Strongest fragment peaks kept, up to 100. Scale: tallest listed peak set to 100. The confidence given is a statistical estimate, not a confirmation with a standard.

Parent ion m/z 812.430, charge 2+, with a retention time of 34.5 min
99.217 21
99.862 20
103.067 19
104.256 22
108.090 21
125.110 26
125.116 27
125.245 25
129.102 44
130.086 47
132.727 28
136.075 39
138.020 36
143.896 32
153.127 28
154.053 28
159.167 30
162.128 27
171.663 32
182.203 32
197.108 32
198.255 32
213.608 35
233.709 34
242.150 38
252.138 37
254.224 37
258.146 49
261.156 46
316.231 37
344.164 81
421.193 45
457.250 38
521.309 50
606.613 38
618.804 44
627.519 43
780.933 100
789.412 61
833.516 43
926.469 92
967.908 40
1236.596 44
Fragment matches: 789.412 y7; 926.469 y8 +H; 344.164 b3 +(+26)-IGM(ox); 457.250 b4 +L; 1236.596 b11; 618.804 b11(2+); 129.102 y1-18; 130.086 y1-17; 258.146 y2-17; 521.309 b5-64
Proposed sequence: (+26)-IGM(ox)LQLHNTADIQK
Confidence: 0.40
Competing matches: another sequence or form, probability 0.60

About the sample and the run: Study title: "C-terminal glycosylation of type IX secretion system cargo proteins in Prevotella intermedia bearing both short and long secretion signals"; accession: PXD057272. The sample was taken from Prevotella intermedia ATCC 25611 = DSM 20706. Sample conditions: strain: ATCC 25611; medium: brain-heart infusion and tryptic soy broth with hemin, vitamin K and cysteine; time: 24 h growth. The sample was digested using trypsin. Spectra from Orbitrap Fusion Lumos.